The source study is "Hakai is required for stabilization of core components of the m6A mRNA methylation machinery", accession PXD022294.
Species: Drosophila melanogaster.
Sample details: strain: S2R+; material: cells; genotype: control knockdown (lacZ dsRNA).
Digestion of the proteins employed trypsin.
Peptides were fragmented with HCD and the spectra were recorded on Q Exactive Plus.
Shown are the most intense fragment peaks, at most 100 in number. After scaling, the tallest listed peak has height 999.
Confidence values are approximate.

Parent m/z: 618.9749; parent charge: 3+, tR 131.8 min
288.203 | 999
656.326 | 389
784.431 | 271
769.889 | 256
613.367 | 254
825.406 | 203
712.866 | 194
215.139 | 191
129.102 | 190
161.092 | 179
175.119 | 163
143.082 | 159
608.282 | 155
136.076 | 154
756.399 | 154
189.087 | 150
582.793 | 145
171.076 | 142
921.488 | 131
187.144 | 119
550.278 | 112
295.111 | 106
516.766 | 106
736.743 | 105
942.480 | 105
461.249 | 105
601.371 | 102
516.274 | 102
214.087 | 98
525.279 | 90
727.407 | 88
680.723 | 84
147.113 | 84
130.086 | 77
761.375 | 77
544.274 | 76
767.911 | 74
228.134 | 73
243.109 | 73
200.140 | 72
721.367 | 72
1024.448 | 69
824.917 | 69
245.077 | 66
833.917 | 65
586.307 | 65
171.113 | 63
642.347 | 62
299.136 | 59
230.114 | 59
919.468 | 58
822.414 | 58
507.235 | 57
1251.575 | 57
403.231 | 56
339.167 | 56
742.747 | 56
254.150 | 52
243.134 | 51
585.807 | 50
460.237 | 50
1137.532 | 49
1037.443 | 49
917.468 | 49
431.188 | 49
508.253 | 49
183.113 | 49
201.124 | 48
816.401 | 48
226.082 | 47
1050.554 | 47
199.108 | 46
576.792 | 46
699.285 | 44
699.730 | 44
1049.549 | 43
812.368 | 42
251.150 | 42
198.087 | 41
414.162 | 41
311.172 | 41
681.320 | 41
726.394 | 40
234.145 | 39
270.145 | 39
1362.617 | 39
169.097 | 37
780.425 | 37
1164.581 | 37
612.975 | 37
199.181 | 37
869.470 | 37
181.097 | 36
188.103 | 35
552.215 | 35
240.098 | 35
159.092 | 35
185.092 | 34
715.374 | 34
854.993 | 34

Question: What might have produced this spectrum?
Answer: STQNLFDQHGNPIDLR, 0.99

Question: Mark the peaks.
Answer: a2 = 161.092, b2-H2O = 171.076, y1 = 175.119, b2 = 189.087, internal NL-CO = 200.140, internal NL = 228.134, internal TQ = 230.114, internal QN = 243.109, y2 = 288.203, b3-H2O = 299.136, y3 = 403.231, b4-NH3 = 414.162, b4 = 431.188, y8++ = 461.249, y9-H2O++ = 516.274, y9-NH3++ = 516.766, y9++ = 525.279, b5 = 544.274, y10++ = 582.793, prec-H2O+++ = 612.975, y5 = 613.367, y11++ = 656.326, y12++ = 712.866, y6 = 727.407, y13-NH3++ = 761.375, y13++ = 769.889, y7 = 784.431, y14-H2O++ = 824.917, y14-NH3++ = 825.406, y14++ = 833.917, y8 = 921.488, y9 = 1049.549, y9 iso1 = 1050.554, y10 = 1164.581

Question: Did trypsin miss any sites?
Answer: Zero.